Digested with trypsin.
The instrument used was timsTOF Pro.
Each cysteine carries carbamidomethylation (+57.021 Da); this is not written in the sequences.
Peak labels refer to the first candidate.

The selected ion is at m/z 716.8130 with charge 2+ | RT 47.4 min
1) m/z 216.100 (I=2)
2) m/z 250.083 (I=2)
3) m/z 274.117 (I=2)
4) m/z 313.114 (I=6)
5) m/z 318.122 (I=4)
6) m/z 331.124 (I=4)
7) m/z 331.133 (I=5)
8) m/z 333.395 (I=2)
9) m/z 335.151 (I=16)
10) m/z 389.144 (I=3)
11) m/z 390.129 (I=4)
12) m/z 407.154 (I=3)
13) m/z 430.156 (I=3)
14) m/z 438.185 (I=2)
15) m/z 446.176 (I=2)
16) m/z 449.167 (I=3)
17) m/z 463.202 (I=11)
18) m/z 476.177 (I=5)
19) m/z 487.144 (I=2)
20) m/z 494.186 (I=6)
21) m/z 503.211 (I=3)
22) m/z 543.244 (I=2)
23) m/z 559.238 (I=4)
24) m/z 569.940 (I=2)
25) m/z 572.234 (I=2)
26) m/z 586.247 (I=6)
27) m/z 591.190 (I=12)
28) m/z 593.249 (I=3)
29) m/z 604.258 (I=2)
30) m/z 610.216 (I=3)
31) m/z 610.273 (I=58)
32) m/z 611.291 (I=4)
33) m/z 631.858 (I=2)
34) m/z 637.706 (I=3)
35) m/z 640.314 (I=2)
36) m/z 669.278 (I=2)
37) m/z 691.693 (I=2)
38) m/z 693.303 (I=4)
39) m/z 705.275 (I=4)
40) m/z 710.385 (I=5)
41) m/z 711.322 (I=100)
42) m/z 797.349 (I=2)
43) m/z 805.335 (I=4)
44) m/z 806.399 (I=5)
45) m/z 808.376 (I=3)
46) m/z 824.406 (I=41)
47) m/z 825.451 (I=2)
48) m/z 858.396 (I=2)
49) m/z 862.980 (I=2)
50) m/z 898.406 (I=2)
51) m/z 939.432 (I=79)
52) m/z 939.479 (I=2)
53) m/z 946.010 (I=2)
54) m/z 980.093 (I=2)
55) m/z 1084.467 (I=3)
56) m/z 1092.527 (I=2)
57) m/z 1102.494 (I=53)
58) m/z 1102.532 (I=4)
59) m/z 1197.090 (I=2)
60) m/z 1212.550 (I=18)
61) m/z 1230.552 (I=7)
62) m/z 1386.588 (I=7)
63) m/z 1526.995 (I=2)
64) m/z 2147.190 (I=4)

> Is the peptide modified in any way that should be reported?
None to report.

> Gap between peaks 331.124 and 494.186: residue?
Subtraction gives 163.062, which matches the residue mass of tyrosine (Y) (163.063).

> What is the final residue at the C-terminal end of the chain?
It is arginine (R).

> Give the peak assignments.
[(313.114, "b3-H2O"), (318.122, "y2-NH3"), (331.124, "b3"), (335.151, "y2"), (407.154, "internal-QYD"), (446.176, "y3-NH3"), (463.202, "y3"), (476.177, "b4-H2O"), (494.186, "b4"), (593.249, "y4-NH3"), (610.273, "y4"), (705.275, "b6-NH3"), (711.322, "y5"), (805.335, "b7-H2O"), (806.399, "y6-H2O"), (824.406, "y6"), (939.432, "y7"), (1102.494, "y8"), (1212.550, "y9-H2O"), (1230.552, "y9")]

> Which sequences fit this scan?
DSQYDLTFQCR
Probability correct: 0.99

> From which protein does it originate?
Zona pellucida sperm-binding protein 4 (zp2.3, A0A8C7Q282, Oncorhynchus mykiss), residues 295 to 305; it is shared, with other genes numbering 5.

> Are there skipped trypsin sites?
The peptide contains none.

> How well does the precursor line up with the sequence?
Using the theoretical m/z of 716.8117, one obtains an error of +1.8 ppm.